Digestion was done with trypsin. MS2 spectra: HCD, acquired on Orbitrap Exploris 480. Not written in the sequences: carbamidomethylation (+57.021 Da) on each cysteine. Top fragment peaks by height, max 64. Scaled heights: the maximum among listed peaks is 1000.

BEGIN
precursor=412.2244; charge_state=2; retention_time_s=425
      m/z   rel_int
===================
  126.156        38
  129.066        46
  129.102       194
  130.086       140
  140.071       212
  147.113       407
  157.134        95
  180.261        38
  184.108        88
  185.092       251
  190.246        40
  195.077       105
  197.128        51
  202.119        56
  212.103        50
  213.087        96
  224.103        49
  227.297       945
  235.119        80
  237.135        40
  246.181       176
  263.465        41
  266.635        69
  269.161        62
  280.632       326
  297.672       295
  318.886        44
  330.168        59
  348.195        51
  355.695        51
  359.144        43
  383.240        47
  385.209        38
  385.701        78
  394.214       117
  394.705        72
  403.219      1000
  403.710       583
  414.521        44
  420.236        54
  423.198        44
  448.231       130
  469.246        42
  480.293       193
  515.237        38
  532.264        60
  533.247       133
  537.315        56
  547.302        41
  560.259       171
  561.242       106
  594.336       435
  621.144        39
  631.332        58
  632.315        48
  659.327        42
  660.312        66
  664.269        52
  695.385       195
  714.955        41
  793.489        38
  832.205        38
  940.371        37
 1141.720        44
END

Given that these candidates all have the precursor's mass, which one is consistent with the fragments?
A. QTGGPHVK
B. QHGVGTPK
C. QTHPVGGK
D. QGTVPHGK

A, which is QTGGPHVK.

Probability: 99%
Fragment annotation:
mz,ion
147.113,y1
246.181,y2
383.240,y3
480.293,y4
537.315,y5
269.161,y5 2+
594.336,y6
297.672,y6 2+
695.385,y7
348.195,y7 2+
129.102,y1-H2O
130.086,y1-NH3
212.103,b2-H2O
213.087,b2-NH3
423.198,b5-H2O
560.259,b6-H2O
561.242,b6-NH3
280.632,b6-H2O 2+
659.327,b7-H2O
660.312,b7-NH3
330.168,b7-H2O 2+
202.119,a2
403.219,parent-H2O 2+
403.710,parent-NH3 2+
235.119,internal PH
237.135,internal HV